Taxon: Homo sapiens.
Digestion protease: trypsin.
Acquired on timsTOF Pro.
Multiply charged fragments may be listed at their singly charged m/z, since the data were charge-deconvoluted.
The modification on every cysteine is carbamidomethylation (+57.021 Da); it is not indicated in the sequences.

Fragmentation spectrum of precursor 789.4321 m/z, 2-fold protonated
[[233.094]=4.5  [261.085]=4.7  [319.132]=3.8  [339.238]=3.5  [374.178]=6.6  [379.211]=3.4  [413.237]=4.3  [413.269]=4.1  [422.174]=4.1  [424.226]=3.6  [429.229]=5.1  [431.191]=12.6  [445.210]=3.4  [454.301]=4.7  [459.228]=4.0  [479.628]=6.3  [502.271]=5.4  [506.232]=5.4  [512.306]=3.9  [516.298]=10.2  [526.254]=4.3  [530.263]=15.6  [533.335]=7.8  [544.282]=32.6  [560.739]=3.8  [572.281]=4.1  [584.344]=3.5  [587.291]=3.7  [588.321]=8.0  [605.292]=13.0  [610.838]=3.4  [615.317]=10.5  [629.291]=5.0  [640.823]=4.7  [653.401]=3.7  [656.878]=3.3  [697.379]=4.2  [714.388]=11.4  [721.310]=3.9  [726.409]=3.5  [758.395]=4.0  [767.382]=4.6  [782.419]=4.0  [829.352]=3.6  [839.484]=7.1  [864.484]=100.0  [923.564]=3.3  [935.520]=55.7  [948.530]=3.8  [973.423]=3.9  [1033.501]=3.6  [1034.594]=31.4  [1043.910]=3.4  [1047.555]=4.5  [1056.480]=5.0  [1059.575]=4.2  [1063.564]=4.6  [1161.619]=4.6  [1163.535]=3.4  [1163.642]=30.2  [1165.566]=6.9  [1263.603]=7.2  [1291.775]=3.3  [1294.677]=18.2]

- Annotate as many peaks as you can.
  y5 533.335
y8 +PSF 864.484
y9 +A 935.520
y10 +V 1034.594
y11 +E 1163.642
y12 +M 1294.677
y13++ +V 697.379
b5 544.282
b7 +VA 714.388
y5-NH3 516.298
y8-NH3++ 424.226
internal VMEV 459.228
internal PSFSSV 605.292

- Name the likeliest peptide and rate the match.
  LAVMEVAPSFSSVLK (99%)